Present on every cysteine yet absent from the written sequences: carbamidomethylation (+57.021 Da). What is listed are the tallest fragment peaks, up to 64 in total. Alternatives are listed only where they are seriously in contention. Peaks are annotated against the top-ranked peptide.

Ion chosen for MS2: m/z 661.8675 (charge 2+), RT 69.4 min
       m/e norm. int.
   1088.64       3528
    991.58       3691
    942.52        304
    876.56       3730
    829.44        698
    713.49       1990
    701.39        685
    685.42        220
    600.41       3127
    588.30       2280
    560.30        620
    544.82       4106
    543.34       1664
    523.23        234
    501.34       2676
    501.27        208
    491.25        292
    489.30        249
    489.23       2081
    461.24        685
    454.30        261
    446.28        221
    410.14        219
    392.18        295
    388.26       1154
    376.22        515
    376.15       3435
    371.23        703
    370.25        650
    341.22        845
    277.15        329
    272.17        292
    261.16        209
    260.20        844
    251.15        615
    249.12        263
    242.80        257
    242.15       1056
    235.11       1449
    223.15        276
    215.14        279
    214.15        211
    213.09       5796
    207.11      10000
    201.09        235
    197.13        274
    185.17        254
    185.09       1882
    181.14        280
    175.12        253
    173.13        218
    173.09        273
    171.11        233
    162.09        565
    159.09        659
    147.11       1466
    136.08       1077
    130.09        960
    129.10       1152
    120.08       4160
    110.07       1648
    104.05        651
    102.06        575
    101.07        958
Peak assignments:
y1 147.11
y2 260.20
y3 388.26
y4 501.34
y5 600.41
y6 713.49
y7 876.56
y8 991.58
y9 1088.64
y9 2+ 544.82
b2 235.11
y1-H2O 129.10
y1-NH3 130.09
y3-H2O 370.25
y3-NH3 371.23
a2 207.11
internal-PD-CO 185.09
internal-PD 213.09
internal-IQ-CO 214.15
internal-IQ 242.15
internal-YL 277.15
internal-VIQ 341.22
internal-PDY 376.15
internal-YLV 376.22
internal-LVIQ 454.30
internal-PDYL 489.23
internal-DYLV 491.25
internal-PDYLV 588.30
internal-PDYLVI 701.39
imm. Q 101.07
imm. F 120.08
imm. Y 136.08
Match: SFPDYLVIQIK (99%)
PTMs: none
Formula: C64H99N13O17
Theoretical neutral mass: 1321.7282 Da
Mass error: -5.8 ppm
Matched intensity: 83%
Bond coverage: 9 of 10
Order not fixed by the main ion series: S1-F2

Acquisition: Sample organism: Homo sapiens. The sample: strain: HCA2-hTert; material: primary fibroblasts; genotype: ATG7 knockout; treatment: heavy SILAC labeling (13C6 Arg, 13C6 Lys); time: 2 days of labeling; medium: SILAC MEM with 15% dialyzed FBS; setting: confluent quiescent culture. For these spectra the fragmentation method was HCD.